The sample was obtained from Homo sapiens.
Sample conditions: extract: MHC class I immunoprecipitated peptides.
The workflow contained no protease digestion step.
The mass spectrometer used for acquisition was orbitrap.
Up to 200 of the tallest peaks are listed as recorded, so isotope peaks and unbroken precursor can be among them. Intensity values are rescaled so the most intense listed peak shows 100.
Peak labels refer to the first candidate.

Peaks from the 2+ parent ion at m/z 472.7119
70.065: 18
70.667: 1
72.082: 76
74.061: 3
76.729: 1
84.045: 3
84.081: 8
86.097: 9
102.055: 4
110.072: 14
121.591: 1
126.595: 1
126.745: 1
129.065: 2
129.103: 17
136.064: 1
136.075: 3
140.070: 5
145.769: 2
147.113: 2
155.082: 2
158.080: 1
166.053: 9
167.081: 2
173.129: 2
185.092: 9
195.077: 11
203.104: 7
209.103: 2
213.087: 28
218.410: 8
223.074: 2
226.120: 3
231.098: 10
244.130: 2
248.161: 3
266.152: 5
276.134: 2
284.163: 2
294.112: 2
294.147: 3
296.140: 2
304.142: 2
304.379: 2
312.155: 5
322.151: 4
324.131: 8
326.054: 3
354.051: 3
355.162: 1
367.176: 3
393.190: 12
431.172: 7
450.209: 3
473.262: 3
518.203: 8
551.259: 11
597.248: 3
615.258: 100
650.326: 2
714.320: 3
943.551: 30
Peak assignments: 166.053 = y1 +M[+15.9949] | 223.074 = y2 +G | 294.112 = y3 +A | 431.172 = y4 +H | 518.203 = y5 +S | 615.258 = y6 +P | 714.320 = y7 +V | 231.098 = b2 +ET | 367.176 = y4-CH4SO | 551.259 = y6-CH4SO | 597.248 = y6-H2O | 650.326 = y7-CH4SO | 213.087 = b2-H2O | 312.155 = b3-H2O | 102.055 = a1 | 203.104 = a2 | 129.065 = AG internal | 167.081 = PS-H2O internal | 185.092 = PS internal | 209.103 = HA internal | 266.152 = VPS-H2O internal | 284.163 = VPS internal | 304.142 = PSH-H2O internal | 322.151 = PSH internal | 393.190 = PSHA internal | 450.209 = PSHAG internal | 70.065 = Imm-P | 72.082 = Imm-V | 74.061 = Imm-T | 84.045 = Imm-E-H2O | 110.072 = Imm-H
Possible sequences:
1) ETVPSHAGM[+15.9949] - 99%
Modifications: oxidation on M9
Chemical formula: C38H61N11O15S
Error: +2.4 ppm
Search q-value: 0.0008
Protein: HMG domain-containing protein 3 (HMGXB3, Q12766)
Neutral mass: 943.409 Da